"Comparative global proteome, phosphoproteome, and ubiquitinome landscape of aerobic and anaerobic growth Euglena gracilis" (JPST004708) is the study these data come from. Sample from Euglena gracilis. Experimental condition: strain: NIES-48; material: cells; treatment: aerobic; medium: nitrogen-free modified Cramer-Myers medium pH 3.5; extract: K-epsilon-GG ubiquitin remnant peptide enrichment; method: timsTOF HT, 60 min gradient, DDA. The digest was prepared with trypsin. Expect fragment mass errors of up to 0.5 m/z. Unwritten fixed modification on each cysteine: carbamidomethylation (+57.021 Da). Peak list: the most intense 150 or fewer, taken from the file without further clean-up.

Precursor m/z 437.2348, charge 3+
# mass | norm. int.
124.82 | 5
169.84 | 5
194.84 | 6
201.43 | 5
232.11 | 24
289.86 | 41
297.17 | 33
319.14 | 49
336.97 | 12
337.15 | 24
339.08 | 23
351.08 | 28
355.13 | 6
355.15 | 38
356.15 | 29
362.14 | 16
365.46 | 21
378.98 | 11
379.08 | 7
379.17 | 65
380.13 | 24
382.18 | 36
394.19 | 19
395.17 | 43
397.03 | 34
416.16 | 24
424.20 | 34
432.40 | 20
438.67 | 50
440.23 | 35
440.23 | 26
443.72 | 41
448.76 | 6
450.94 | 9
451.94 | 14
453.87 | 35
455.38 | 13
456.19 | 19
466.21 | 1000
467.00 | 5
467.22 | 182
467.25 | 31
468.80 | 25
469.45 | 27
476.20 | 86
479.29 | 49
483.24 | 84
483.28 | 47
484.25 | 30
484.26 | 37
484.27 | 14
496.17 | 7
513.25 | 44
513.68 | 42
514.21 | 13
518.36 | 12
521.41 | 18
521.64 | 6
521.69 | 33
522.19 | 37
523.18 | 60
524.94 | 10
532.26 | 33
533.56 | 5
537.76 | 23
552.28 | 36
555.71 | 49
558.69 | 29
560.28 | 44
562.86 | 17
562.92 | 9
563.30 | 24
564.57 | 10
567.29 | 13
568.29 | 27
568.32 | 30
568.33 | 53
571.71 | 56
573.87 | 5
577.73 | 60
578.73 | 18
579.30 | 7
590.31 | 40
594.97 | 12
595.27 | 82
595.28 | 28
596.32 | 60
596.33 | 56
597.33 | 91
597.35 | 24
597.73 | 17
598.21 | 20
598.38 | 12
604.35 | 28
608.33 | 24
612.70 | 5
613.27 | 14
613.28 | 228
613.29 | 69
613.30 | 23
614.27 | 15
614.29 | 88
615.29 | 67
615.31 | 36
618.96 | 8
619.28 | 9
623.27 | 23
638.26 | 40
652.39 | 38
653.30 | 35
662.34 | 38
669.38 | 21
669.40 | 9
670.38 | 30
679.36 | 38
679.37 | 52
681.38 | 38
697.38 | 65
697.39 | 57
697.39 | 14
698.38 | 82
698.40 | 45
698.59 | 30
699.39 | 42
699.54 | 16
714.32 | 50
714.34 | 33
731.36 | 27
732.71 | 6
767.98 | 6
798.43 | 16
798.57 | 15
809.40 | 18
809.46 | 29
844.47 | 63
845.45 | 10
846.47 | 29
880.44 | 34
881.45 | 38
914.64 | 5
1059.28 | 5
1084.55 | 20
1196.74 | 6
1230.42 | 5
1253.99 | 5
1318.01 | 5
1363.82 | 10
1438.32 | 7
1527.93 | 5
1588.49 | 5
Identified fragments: 232.11 is y2, 379.17 is y3, 466.21 is y4, 613.28 is y5, 714.32 is y6, 1084.55 is y9, 483.24 is b4, 697.38 is b6, 844.47 is b7, 595.27 is y5-H2O, 880.44 is y8-H2O, 881.45 is y8-NH3, 395.17 is b3-NH3, 679.37 is b6-H2O, 380.13 is y3 isotope, 845.45 is b7 isotope
Best candidate: KPWALTFSFGR, 99%
Molecular formula: C64H92N16O14; Mass error: -11.7 ppm; Explained intensity: 34%; Residues whose order the peaks leave open: K1-P2, W3-A4, G10-R11